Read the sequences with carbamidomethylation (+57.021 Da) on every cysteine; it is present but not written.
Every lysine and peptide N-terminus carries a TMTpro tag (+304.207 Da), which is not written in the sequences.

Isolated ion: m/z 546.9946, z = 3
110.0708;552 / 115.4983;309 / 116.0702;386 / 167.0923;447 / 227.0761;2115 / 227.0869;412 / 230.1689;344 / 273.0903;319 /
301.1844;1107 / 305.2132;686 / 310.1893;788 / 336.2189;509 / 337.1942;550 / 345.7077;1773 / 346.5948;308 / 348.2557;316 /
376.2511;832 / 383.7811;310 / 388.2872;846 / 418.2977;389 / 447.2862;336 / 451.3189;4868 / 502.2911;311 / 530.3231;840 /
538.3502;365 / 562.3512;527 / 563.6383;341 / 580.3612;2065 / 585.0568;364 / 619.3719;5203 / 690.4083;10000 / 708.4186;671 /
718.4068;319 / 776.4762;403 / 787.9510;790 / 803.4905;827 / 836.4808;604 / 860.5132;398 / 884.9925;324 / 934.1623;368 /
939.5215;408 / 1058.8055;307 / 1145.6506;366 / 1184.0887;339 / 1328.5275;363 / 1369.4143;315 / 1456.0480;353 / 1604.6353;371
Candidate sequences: {"AATAAIGAQEK": "99%"}
Chemical formula: C59[13C]14H125N15[15N]4O22 | Calculated mass: 1637.9598 Da | Matched intensity: 66% | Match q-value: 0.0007 | Neutral mass: 1637.962 Da | Residues whose order the peaks leave open: T3-A4
Identified fragments:
110.0708;552 ? / 115.4983;309 ? / 116.0702;386 ? / 167.0923;447 ? / 227.0761;2115 ? / 227.0869;412 ? / 230.1689;344 ? / 273.0903;319 ? /
301.1844;1107 ? / 305.2132;686 whole tag / 310.1893;788 ? / 336.2189;509 ? / 337.1942;550 ? / 345.7077;1773 y3-H2O++ / 346.5948;308 ? / 348.2557;316 a1+ /
376.2511;832 b1+ / 383.7811;310 ? / 388.2872;846 ? / 418.2977;389 ? / 447.2862;336 b2+ / 451.3189;4868 y1+ / 502.2911;311 y7-NH3++ / 530.3231;840 b3-H2O+ /
538.3502;365 ? / 562.3512;527 y2-H2O+ / 563.6383;341 ? / 580.3612;2065 y2+ / 585.0568;364 ? / 619.3719;5203 b4+ / 690.4083;10000 b5+ / 708.4186;671 y3+ /
718.4068;319 ? / 776.4762;403 ? / 787.9510;790 ? / 803.4905;827 b6+ / 836.4808;604 y5+ / 860.5132;398 b7+ / 884.9925;324 ? / 934.1623;368 ? /
939.5215;408 ? / 1058.8055;307 ? / 1145.6506;366 ? / 1184.0887;339 ? / 1328.5275;363 ? / 1369.4143;315 ? / 1456.0480;353 ? / 1604.6353;371 ?

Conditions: Proteins were digested with trypsin. The spectra were recorded on Orbitrap Exploris 480. Peaks come from MaxQuant's processed lists, in which most multiply charged fragments are given as 1+.